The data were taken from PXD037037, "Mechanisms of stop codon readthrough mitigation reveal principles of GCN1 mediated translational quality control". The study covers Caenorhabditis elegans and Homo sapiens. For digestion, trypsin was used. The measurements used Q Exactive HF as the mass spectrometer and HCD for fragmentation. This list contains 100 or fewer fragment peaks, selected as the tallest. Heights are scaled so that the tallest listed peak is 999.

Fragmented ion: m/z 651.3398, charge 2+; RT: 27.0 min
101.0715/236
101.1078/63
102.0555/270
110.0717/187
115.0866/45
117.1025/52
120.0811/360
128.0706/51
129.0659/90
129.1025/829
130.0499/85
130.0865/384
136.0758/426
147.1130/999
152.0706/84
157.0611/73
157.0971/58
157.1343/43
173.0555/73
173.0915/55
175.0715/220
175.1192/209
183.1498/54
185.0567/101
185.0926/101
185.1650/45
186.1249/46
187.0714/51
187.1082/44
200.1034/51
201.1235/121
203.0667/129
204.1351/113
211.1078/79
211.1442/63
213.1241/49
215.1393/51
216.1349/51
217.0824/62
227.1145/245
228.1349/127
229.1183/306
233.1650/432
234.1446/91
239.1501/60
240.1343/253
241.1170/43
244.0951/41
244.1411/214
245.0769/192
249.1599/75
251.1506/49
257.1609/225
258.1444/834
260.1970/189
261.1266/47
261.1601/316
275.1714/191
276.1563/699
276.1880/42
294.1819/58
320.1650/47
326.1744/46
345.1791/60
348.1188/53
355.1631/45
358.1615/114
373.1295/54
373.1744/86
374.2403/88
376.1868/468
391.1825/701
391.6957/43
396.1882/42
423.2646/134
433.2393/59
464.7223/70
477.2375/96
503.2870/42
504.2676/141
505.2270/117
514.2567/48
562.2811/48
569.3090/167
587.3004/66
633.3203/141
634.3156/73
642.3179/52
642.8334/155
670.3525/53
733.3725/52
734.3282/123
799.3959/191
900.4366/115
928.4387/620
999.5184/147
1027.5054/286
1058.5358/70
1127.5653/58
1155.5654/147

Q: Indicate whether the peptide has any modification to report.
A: No, none.

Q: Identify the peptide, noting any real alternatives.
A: SRPIDTEEVQK 0.99

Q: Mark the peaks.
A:
mz,ion
101.07,imm Q
101.11,imm K
102.06,imm E
129.10,y1-H2O
130.09,y1-NH3
147.11,y1
227.11,b2-NH3
244.14,b2
257.16,y2-H2O
258.14,y2-NH3
275.17,y2
358.16,int EEV
374.24,y3
464.72,b8²⁺
503.29,y4
514.26,b9²⁺
569.31,b5
670.35,b6
733.37,y6
799.40,b7
928.44,b8
999.52,a9
1027.51,b9
1058.54,y9
1127.57,a10
1155.57,b10

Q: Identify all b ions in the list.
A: b2, b5, b6, b7, b8, b9 and b10.

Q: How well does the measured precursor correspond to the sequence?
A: Since the calculated m/z is 651.3384, the error works out to +2.1 ppm.

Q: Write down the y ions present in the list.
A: y1, y2, y3, y4, y6 and y9.